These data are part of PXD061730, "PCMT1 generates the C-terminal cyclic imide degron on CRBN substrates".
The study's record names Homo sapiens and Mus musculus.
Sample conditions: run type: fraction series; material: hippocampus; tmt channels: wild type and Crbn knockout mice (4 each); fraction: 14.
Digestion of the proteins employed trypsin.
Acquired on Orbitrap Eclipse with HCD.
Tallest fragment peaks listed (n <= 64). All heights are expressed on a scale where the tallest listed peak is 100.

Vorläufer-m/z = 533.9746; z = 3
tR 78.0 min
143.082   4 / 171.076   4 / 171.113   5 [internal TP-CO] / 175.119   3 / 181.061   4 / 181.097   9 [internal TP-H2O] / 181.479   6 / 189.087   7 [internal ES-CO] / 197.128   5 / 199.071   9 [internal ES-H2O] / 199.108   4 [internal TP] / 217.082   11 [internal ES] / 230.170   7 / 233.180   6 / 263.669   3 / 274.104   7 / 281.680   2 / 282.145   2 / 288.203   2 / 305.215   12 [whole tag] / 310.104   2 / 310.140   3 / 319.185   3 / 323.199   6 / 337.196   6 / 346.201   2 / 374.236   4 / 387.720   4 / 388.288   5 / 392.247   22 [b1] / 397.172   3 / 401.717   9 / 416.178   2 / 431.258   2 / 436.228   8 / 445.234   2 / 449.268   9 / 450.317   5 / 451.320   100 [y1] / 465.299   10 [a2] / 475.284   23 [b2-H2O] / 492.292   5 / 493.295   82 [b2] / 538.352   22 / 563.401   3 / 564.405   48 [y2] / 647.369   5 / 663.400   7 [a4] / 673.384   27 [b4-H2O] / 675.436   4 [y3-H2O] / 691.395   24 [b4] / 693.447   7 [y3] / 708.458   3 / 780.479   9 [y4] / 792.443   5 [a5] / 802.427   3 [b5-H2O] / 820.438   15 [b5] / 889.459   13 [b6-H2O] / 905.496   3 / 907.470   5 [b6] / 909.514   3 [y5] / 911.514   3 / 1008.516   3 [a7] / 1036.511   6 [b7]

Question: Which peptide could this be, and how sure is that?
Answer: {"[TMTpro]-STPTESELK[TMTpro]": 0.99}

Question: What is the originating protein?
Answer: Trafficking protein particle complex subunit 2-like protein (Trappc2l, Q9JME7, Mus musculus), residues 19 to 27.

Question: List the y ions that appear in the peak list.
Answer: y1, y2, y3, y4 and y5.